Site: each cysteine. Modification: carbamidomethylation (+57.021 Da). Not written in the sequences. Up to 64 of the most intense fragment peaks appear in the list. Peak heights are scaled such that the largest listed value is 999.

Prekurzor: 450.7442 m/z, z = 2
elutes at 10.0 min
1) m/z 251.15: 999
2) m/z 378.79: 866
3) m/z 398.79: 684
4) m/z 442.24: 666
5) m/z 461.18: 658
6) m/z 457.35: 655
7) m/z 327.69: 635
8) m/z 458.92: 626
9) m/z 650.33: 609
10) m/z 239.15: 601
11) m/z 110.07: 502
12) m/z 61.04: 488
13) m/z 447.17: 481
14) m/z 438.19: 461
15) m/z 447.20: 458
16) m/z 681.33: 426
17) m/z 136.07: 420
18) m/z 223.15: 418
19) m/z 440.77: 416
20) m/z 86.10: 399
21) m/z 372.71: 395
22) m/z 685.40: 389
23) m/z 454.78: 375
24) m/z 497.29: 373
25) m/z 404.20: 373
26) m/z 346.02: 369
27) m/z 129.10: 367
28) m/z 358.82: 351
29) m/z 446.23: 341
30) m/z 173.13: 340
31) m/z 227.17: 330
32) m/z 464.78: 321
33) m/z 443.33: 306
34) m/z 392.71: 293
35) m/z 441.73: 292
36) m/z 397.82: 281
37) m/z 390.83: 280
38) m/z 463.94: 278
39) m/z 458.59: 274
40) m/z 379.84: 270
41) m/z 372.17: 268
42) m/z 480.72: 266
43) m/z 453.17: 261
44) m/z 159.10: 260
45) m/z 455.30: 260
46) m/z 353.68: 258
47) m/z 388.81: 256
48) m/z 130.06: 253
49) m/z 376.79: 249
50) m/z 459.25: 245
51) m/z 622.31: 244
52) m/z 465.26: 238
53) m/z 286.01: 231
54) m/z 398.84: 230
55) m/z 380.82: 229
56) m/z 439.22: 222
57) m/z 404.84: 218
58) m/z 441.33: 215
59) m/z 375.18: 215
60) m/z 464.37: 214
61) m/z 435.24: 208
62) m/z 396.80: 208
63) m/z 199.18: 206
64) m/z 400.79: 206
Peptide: HLFVPCK
Confidence: 60%
Fragment assignments:
1) m/z 251.15: 999 = b2
2) m/z 378.79: 866 = unassigned
3) m/z 398.79: 684 = unassigned
4) m/z 442.24: 666 = unassigned
5) m/z 461.18: 658 = unassigned
6) m/z 457.35: 655 = unassigned
7) m/z 327.69: 635 = unassigned
8) m/z 458.92: 626 = unassigned
9) m/z 650.33: 609 = y5
10) m/z 239.15: 601 = unassigned
11) m/z 110.07: 502 = immonium H
12) m/z 61.04: 488 = unassigned
13) m/z 447.17: 481 = unassigned
14) m/z 438.19: 461 = unassigned
15) m/z 447.20: 458 = unassigned
16) m/z 681.33: 426 = unassigned
17) m/z 136.07: 420 = unassigned
18) m/z 223.15: 418 = a2
19) m/z 440.77: 416 = unassigned
20) m/z 86.10: 399 = immonium L/I
21) m/z 372.71: 395 = unassigned
22) m/z 685.40: 389 = unassigned
23) m/z 454.78: 375 = unassigned
24) m/z 497.29: 373 = b4
25) m/z 404.20: 373 = y3
26) m/z 346.02: 369 = unassigned
27) m/z 129.10: 367 = y1-H2O
28) m/z 358.82: 351 = unassigned
29) m/z 446.23: 341 = unassigned
30) m/z 173.13: 340 = unassigned
31) m/z 227.17: 330 = unassigned
32) m/z 464.78: 321 = unassigned
33) m/z 443.33: 306 = unassigned
34) m/z 392.71: 293 = unassigned
35) m/z 441.73: 292 = prec-H2O++
36) m/z 397.82: 281 = unassigned
37) m/z 390.83: 280 = unassigned
38) m/z 463.94: 278 = unassigned
39) m/z 458.59: 274 = unassigned
40) m/z 379.84: 270 = unassigned
41) m/z 372.17: 268 = unassigned
42) m/z 480.72: 266 = unassigned
43) m/z 453.17: 261 = unassigned
44) m/z 159.10: 260 = unassigned
45) m/z 455.30: 260 = unassigned
46) m/z 353.68: 258 = unassigned
47) m/z 388.81: 256 = unassigned
48) m/z 130.06: 253 = unassigned
49) m/z 376.79: 249 = unassigned
50) m/z 459.25: 245 = unassigned
51) m/z 622.31: 244 = unassigned
52) m/z 465.26: 238 = unassigned
53) m/z 286.01: 231 = unassigned
54) m/z 398.84: 230 = unassigned
55) m/z 380.82: 229 = unassigned
56) m/z 439.22: 222 = unassigned
57) m/z 404.84: 218 = unassigned
58) m/z 441.33: 215 = unassigned
59) m/z 375.18: 215 = unassigned
60) m/z 464.37: 214 = unassigned
61) m/z 435.24: 208 = unassigned
62) m/z 396.80: 208 = unassigned
63) m/z 199.18: 206 = unassigned
64) m/z 400.79: 206 = unassigned

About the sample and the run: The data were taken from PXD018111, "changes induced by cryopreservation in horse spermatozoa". Sample species: Equus caballus. The sample: material: spermatozoa; method: UHPLC-Q-TOF MS/MS, positive mode. The digestion used trypsin. Fragmentation by CID.